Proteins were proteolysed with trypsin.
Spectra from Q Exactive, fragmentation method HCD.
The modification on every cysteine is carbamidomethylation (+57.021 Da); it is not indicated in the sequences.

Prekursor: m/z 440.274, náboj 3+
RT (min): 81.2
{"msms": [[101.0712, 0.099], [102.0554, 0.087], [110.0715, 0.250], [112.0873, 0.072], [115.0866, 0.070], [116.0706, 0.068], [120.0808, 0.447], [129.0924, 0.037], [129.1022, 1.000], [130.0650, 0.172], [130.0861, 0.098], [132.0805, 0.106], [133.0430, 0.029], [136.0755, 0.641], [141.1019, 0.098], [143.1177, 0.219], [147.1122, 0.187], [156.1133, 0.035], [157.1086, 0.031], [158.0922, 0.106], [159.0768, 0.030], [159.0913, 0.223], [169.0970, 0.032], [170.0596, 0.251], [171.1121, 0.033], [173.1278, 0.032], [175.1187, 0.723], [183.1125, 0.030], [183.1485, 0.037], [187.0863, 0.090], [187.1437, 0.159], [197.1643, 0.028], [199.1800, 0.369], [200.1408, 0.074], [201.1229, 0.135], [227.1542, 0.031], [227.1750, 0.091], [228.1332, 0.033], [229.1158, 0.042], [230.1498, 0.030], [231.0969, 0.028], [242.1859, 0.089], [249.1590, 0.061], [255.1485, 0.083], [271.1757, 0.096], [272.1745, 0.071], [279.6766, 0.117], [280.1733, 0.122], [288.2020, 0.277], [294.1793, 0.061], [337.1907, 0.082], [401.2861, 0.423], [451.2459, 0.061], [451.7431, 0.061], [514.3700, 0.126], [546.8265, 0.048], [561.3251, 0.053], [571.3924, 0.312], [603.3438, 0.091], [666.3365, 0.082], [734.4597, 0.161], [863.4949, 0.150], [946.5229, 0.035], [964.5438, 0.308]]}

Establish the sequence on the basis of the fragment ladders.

The precursor ion at m/z 440.274 carries charge 3+, so its neutral mass is 1317.800 Da.

The y ions, taken from the C-terminus, build up from water plus a proton (19.018):
y1 175.1187: +156.1009 = R
y2 288.2020: +113.0833 = L/I
y3 401.2861: +113.0841 = L/I
y4 514.3700: +113.0839 = L/I
y5 571.3924: +57.0224 = G
y6 734.4597: +163.0673 = Y
y7 863.4949: +129.0352 = E
y8 964.5438: +101.0489 = T
The last y ion falls 354.26 short of MH+, which corresponds to a stretch of undetermined residues

That gives <gap 354.26>TEYGLLLR; these steps do not settle the rest. Mass does not tell L from I, so L stands for either.

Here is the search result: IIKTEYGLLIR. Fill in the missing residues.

354.26: IIK, 354.263 by calculation
Total: 1317.802 Da calculated, 1317.800 Da from the precursor.

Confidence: secure, 99%
Fragment annotation:
- 102.0554: E immonium
- 112.0873: R-NH3 immonium
- 136.0755: Y immonium
- 143.1177: int GL-CO
- 157.1086: y1-H2O
- 158.0922: y1-NH3
- 171.1121: int GL
- 175.1187: y1
- 199.1800: a2
- 227.1750: b2
- 230.1498: int KT
- 231.0969: int TE
- 242.1859: int IK
- 271.1757: y2-NH3
- 288.2020: y2
- 401.2861: y3
- 514.3700: y4
- 546.8265: y9^2
- 571.3924: y5
- 734.4597: y6
- 863.4949: y7
- 964.5438: y8